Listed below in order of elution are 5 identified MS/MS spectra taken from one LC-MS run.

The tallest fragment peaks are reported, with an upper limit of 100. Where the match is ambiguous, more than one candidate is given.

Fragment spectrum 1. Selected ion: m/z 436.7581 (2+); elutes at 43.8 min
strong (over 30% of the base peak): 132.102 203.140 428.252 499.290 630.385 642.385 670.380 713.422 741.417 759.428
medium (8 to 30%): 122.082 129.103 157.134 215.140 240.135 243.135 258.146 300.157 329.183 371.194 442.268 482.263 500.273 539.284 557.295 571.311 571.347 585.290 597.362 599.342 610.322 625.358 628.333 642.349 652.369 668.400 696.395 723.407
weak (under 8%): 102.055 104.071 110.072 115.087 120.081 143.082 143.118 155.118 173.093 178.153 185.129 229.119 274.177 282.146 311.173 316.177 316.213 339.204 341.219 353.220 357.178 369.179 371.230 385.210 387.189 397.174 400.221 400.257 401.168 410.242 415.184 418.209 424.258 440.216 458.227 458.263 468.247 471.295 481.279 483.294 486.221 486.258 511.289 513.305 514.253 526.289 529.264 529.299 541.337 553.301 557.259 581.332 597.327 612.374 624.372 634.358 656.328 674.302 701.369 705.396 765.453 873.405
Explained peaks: 132.102 [y1 +L], 203.140 [y2 +A], 274.177 [y3 +A], 630.385 [y6 +KEV], 759.428 [y7 +E], 243.135 [b2 +LE], 371.230 [b3 +K], 500.273 [b4 +E], 599.342 [b5 +V], 670.380 [b6 +A], 741.417 [b7 +A], 185.129 [y2-H2O], 612.374 [y6-H2O], 353.220 [b3-H2O], 482.263 [b4-H2O], 581.332 [b5-H2O], 652.369 [b6-H2O], 723.407 [b7-H2O], 215.140 [a2], 571.347 [a5], 642.385 [a6], 713.422 [a7], 115.087 [internal AA-CO], 143.082 [internal AA], 229.119 [internal EV], 240.135 [internal EK-H2O], 258.146 [internal EK], 282.146 [internal EVA-H2O], 300.157 [internal EVA], 369.179 [internal EKE-H2O], 371.194 [internal EVAA], 387.189 [internal EKE], 428.252 [internal KEVA], 486.258 [internal EKEV], 102.055 [immonium E]
Candidates:
1) LEKEVAAL, confident
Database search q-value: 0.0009
Protein match: X-ray repair cross-complementing protein 6 (XRCC6, P12956)
Taxon: Homo sapiens
Order not shown by the fragments: none

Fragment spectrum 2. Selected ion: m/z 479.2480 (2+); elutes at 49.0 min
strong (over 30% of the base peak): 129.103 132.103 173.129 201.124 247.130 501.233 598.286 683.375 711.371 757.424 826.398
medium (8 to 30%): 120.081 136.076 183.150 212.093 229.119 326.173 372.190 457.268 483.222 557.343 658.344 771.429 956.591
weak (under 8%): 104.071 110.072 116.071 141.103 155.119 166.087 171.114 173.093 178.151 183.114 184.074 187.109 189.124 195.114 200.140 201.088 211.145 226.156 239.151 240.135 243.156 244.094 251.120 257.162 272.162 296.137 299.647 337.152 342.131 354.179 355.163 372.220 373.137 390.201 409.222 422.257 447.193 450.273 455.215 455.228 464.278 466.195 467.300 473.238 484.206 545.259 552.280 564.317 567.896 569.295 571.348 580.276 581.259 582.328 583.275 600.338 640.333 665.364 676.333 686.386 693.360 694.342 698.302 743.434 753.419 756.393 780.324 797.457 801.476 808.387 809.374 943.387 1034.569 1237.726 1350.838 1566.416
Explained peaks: 132.103 [y1 +L], 247.130 [y2 +D], 457.268 [y4 +PI], 257.162 [b2 +KQ], 372.190 [b3 +D], 501.233 [b4 +E], 251.120 [b4 2+], 598.286 [b5 +P], 299.647 [b5 2+], 711.371 [b6 +I], 826.398 [b7 +D], 229.119 [y2-H2O], 239.151 [b2-H2O], 240.135 [b2-NH3], 354.179 [b3-H2O], 355.163 [b3-NH3], 483.222 [b4-H2O], 484.206 [b4-NH3], 580.276 [b5-H2O], 581.259 [b5-NH3], 693.360 [b6-H2O], 694.342 [b6-NH3], 808.387 [b7-H2O], 809.374 [b7-NH3], 473.238 [a4], 683.375 [a6], 183.150 [internal PI-CO], 211.145 [internal PI], 244.094 [internal QD], 326.173 [internal PID], 342.131 [internal DEP], 373.137 [internal QDE], 455.215 [internal DEPI]
Candidates:
1) KQDEPIDL, confident
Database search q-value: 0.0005
Protein match: T-complex protein 1 subunit zeta (CCT6A, P40227)
Taxon: Homo sapiens
Order not shown by the fragments: K1-Q2

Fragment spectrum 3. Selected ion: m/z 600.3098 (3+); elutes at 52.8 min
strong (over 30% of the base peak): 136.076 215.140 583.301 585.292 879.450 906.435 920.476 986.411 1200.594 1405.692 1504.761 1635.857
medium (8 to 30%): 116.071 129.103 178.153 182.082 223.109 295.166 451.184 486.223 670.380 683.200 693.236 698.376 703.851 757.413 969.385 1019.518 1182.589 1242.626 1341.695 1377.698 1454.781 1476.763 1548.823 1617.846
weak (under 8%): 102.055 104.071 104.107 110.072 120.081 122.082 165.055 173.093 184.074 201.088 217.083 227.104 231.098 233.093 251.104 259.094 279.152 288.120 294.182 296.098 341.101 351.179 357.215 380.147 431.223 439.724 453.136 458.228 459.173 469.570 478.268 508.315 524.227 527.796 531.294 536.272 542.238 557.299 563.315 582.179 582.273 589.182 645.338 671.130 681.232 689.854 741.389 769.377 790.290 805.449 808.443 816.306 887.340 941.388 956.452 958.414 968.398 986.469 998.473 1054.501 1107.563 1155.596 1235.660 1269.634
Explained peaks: 182.082 [y1 +Y], 295.166 [y2 +L], 531.294 [y4 +HV], 645.338 [y5 +N], 879.450 [y7 +PH], 1107.563 [y9 +LD], 1235.660 [y10 +K], 1548.823 [y13 +EAI], 1635.857 [y14 +S], 251.104 [b2 +YS], 380.147 [b3 +E], 451.184 [b4 +A], 805.449 [b7 +IKL], 920.476 [b8 +D], 1405.692 [b12], 1504.761 [b13 +V], 1617.846 [b14 +L], 233.093 [b2-H2O], 223.109 [a2], 1377.698 [a12], 1476.763 [a13], 288.120 [internal SEA], 351.179 [internal NHV], 357.215 [internal KLD], 486.223 [internal PHNH], 585.292 [internal PHNHV], 698.376 [internal PHNHVL], 102.055 [immonium E], 110.072 [immonium H], 136.076 [immonium Y]
Candidates:
1) YSEAIKLDPHNHVLY, confident
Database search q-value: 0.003
Protein match: Stress-induced-phosphoprotein 1 (STIP1, P31948)
Taxon: Homo sapiens
Order not shown by the fragments: P9-H10

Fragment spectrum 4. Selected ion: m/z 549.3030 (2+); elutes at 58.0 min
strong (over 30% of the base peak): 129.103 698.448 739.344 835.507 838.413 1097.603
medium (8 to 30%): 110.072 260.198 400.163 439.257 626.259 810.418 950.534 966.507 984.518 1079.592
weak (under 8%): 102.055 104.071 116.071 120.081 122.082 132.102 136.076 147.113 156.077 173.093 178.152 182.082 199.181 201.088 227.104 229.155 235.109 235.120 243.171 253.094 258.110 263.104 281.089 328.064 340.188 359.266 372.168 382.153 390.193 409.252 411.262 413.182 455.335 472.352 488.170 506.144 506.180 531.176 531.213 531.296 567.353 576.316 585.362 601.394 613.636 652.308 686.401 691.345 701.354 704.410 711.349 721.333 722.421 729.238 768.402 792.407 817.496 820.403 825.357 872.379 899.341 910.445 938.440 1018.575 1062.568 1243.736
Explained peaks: 132.102 [y1 +L], 260.198 [y2 +K], 359.266 [y3 +V], 472.352 [y4 +L], 601.394 [y5 +E], 698.448 [y6 +P], 835.507 [y7 +H], 950.534 [y8 +D], 263.104 [b2 +FD], 400.163 [b3 +H], 626.259 [b5 +PE], 739.344 [b6 +L], 838.413 [b7 +V], 966.507 [b8 +K], 243.171 [y2-NH3], 817.496 [y7-H2O], 409.252 [y7-H2O 2+], 382.153 [b3-H2O], 721.333 [b6-H2O], 820.403 [b7-H2O], 235.109 [a2], 372.168 [a3], 711.349 [a6], 810.418 [a7], 1097.603 [precursor], 227.104 [internal PE], 235.120 [internal HP], 253.094 [internal DH], 340.188 [internal PEL], 439.257 [internal PELV], 567.353 [internal PELVK], 102.055 [immonium E], 110.072 [immonium H], 120.081 [immonium F]
Candidates:
1) FDHPELVKL, confident
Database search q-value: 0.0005
Protein match: T-complex protein 1 subunit beta (CCT2, P78371)
Taxon: Homo sapiens
Order not shown by the fragments: none

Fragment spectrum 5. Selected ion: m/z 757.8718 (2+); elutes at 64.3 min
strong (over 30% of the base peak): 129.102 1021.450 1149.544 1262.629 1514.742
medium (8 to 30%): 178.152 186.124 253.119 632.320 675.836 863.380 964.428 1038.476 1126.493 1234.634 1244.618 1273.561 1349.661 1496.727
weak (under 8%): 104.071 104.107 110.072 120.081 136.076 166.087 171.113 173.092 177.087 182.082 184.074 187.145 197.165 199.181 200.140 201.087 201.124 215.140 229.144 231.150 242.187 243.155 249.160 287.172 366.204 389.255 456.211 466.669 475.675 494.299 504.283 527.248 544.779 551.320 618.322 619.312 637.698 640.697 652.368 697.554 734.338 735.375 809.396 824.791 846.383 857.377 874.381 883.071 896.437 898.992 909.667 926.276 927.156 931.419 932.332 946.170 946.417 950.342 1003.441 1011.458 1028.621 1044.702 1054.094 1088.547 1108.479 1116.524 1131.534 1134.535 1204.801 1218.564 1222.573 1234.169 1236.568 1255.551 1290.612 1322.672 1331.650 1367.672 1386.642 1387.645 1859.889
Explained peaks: 166.087 [y1 +F], 253.119 [y2 +S], 366.204 [y3 +I], 494.299 [y4 +K], 551.320 [y5 +G], 652.368 [y6 +T], 896.437 [y8 +DE], 1011.458 [y9 +D], 1126.493 [y10 +D], 1273.561 [y11 +F], 1386.642 [y12 +L], 242.187 [b2 +KL], 389.255 [b3 +F], 504.283 [b4 +D], 619.312 [b5 +D], 734.338 [b6 +D], 863.380 [b7 +E], 964.428 [b8 +T], 1021.450 [b9 +G], 1149.544 [b10 +K], 1262.629 [b11 +I], 1349.661 [b12 +S], 1108.479 [y10-H2O], 1255.551 [y11-H2O], 946.417 [b8-H2O], 1003.441 [b9-H2O], 1131.534 [b10-H2O], 1244.618 [b11-H2O], 1331.650 [b12-H2O], 1234.634 [a11], 1514.742 [precursor], 186.124 [internal GK], 201.124 [internal IS], 287.172 [internal TGK], 120.081 [immonium F], 1387.645 [y12 isotope]
Candidates:
1) KLFDDDETGKISF, confident
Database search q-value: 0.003
Protein match: Centrin-2 (CETN2, P41208)
Taxon: Homo sapiens
Order not shown by the fragments: none

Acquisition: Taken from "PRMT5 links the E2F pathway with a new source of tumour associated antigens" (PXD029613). The biological material was derived from Homo sapiens. Immunopeptidomics of HLA class I peptides from HCT116 colon cancer cells treated with the PRMT5 inhibitor T1-44 or DMSO vehicle. The aim is to find retained-intron-derived peptides presented on MHC class I after PRMT5 inhibition. Which protease was used? None; the peptides were measured undigested. Source instrument: Orbitrap Fusion Lumos.